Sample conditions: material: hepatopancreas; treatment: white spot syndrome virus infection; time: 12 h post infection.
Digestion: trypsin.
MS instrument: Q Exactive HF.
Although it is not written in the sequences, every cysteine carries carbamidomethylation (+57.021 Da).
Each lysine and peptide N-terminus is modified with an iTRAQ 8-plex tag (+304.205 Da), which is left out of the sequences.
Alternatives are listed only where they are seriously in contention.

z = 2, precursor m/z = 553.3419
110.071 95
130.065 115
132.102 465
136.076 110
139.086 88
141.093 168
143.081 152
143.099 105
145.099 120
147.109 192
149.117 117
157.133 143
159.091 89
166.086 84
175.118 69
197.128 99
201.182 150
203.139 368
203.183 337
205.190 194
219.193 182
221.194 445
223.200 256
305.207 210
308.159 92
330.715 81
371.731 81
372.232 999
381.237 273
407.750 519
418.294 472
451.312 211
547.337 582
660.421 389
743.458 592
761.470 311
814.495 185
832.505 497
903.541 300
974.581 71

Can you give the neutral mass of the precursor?
Result 1104.669 Da; calc: (m/z − 1.00728) × 2.

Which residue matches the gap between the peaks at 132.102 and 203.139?
That is a gap of 71.037, so it matches alanine (A) (residue mass 71.037).

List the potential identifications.
LELTAAAI
P(correct): 0.99

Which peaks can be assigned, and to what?
- y1+, 132.102
- int. AA, 143.081
- y2+, 203.139
- b1+, 418.294
- b2+, 547.337
- b3+, 660.421
- b4-H2O+, 743.458
- b4+, 761.470
- b5-H2O+, 814.495
- b5+, 832.505
- b6+, 903.541
- b7+, 974.581

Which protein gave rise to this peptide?
Putative collagen alpha-1(V) chain isoform X2 (C7M84_023331, A0A3R7MIH1), residues 202 to 209.

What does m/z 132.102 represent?
The ion y1+ gives the peak at m/z 132.102; it corresponds to the last residue (I), charge 1+.

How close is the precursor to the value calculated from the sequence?
Theory gives m/z 553.3421; the error is then -0.4 ppm.